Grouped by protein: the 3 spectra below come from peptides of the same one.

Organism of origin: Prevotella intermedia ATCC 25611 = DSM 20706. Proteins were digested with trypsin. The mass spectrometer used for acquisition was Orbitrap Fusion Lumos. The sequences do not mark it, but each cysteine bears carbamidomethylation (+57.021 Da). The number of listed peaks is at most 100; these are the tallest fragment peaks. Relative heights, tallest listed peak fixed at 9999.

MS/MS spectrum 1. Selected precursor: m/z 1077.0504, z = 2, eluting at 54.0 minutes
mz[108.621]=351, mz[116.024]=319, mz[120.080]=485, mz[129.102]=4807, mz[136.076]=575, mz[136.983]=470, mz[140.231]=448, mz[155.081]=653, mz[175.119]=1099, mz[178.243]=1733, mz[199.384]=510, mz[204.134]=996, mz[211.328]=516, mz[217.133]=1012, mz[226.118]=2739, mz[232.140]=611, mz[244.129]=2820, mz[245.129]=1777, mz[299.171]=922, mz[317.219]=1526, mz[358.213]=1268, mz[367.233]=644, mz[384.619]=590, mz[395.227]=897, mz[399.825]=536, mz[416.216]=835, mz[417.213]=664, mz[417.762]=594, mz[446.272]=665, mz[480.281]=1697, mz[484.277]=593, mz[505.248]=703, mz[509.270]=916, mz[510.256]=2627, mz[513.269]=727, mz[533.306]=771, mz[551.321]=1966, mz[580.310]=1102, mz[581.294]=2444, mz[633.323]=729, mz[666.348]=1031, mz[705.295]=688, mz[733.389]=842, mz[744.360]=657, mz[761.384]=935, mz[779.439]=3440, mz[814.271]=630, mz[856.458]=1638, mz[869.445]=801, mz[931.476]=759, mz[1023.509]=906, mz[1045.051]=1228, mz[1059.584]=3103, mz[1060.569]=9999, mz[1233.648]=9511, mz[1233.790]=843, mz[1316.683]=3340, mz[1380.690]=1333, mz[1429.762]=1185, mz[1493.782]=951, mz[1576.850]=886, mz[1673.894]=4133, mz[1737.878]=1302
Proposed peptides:
* ATDKPFLM[Oxidation]PIEDVFSITGR	very high
Matched peaks: 120.080 (imm(F)), 155.081 (b2-H2O), 175.119 (y1), 232.140 (y2), 358.213 (internal PFL), 416.216 (b4), 446.272 (y4), 505.248 (internal PFLM[Oxidation]), 513.269 (b5), 533.306 (y5), 779.439 (y7), 856.458 (b8-CH4SO), 869.445 (y15++), 1023.509 (y9), 1045.051 (p-CH4SO++), 1233.648 (y11), 1316.683 (y12-CH4SO), 1380.690 (y12), 1429.762 (y13-CH4SO), 1493.782 (y13), 1673.894 (y15-CH4SO), 1737.878 (y15)

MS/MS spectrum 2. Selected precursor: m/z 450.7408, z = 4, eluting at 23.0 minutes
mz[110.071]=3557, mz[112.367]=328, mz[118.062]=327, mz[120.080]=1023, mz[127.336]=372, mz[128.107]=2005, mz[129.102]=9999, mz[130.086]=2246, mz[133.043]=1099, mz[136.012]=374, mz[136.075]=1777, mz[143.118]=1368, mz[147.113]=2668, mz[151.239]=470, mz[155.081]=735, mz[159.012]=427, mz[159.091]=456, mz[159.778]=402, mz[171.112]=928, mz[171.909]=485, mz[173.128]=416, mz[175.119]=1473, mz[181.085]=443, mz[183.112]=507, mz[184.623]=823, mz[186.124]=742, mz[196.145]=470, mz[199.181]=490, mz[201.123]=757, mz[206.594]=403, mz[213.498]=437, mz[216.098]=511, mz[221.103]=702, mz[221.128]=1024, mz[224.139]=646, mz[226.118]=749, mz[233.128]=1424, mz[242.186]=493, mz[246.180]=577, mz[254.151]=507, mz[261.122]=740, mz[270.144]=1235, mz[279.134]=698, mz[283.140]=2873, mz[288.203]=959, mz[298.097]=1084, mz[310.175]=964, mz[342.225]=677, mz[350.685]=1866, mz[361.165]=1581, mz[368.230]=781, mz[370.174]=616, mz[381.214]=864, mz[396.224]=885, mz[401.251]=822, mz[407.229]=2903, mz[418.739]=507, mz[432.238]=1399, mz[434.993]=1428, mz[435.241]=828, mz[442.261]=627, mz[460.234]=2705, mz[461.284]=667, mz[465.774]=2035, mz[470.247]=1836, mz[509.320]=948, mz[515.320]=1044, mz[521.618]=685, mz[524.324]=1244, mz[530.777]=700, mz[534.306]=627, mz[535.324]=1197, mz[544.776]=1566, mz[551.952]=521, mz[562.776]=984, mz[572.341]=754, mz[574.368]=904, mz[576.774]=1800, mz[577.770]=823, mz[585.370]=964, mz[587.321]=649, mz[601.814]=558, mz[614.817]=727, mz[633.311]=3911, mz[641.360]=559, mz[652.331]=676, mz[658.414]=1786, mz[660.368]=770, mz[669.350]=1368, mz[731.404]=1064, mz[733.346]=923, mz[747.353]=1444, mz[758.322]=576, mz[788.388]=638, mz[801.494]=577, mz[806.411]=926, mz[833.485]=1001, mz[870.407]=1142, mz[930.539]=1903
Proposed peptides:
* RGM[Oxidation]VLCHPGQIKPYK	very high
Matched peaks: 110.071 (imm(H)), 129.102 (y1-H2O), 130.086 (y1-NH3), 133.043 (imm(C(cam))), 136.075 (imm(Y)), 147.113 (y1), 181.085 (b3++), 283.140 (internal PGQ), 310.175 (y2), 361.165 (b3), 396.224 (internal PGQI), 407.229 (y3), 432.238 (a4), 460.234 (b4), 465.774 (y8++), 509.320 (b5-CH4SO), 534.306 (y9++), 535.324 (y4), 551.952 (b14+++), 576.774 (b10++), 633.311 (b11++), 669.350 (b6-CH4SO), 733.346 (b6), 806.411 (b7-CH4SO), 833.485 (y7), 870.407 (b7), 930.539 (y8)

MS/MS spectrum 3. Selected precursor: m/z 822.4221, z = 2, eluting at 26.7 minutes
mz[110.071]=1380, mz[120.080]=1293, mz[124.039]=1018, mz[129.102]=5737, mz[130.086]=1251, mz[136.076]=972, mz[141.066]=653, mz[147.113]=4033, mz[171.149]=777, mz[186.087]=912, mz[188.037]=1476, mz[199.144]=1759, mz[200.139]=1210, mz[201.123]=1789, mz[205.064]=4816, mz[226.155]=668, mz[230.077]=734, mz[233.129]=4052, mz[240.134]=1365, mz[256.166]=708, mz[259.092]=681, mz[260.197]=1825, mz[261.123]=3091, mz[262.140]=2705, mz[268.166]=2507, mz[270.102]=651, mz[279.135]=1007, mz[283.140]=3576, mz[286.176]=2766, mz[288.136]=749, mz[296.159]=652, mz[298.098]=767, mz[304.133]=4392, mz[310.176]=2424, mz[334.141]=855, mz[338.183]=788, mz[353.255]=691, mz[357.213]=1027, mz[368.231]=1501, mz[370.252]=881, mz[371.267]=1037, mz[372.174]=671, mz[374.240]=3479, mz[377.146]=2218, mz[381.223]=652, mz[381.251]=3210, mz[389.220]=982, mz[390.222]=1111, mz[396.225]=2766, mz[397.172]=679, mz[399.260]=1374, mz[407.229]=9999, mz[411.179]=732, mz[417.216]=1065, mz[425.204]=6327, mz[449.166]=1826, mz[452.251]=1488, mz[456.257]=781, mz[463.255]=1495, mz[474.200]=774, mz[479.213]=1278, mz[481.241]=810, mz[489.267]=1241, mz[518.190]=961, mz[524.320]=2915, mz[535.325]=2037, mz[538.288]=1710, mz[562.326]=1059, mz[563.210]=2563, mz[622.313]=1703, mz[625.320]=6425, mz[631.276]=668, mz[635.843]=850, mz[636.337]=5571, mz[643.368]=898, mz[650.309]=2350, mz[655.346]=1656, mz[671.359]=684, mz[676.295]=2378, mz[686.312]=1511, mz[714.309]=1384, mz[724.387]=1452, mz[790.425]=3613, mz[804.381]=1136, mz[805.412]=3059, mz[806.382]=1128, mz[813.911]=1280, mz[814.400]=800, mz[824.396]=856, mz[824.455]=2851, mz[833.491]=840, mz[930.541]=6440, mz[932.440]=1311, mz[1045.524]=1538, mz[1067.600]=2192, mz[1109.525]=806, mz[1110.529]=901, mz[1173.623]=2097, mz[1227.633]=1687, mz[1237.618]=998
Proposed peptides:
* GM[Oxidation]VLCHPGQIKPYK	very high
Matched peaks: 110.071 (imm(H)), 129.102 (y1-H2O), 130.086 (y1-NH3), 136.076 (imm(Y)), 141.066 (b2-CH4SO), 147.113 (y1), 205.064 (b2), 240.134 (b3-CH4SO), 283.140 (internal PGQ), 304.133 (b3), 310.176 (y2), 389.220 (y3-H2O), 396.225 (internal PGQI), 407.229 (y3), 411.179 (internal LCH), 417.216 (b4), 524.320 (internal PGQIK), 535.325 (y4), 650.309 (b6-CH4SO), 686.312 (a6), 714.309 (b6), 790.425 (p-CH4SO++), 804.381 (b8-CH4SO), 813.911 (p-NH3++), 833.491 (y7), 930.541 (y8), 932.440 (b9-CH4SO), 1045.524 (b10-CH4SO), 1067.600 (y9), 1109.525 (b10), 1110.529 (b10 isotope), 1173.623 (b11-CH4SO), 1227.633 (y10), 1237.618 (b11)

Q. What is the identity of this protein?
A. Elongation factor Tu (tuf, A0A2G9IHV0).

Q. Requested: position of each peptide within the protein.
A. ATDKPFLMPIEDVFSITGR (207-225), RGMVLCHPGQIKPYK (290-304), GMVLCHPGQIKPYK (291-304).

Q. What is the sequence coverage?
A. Out of 396 residues, 34; that is 9%.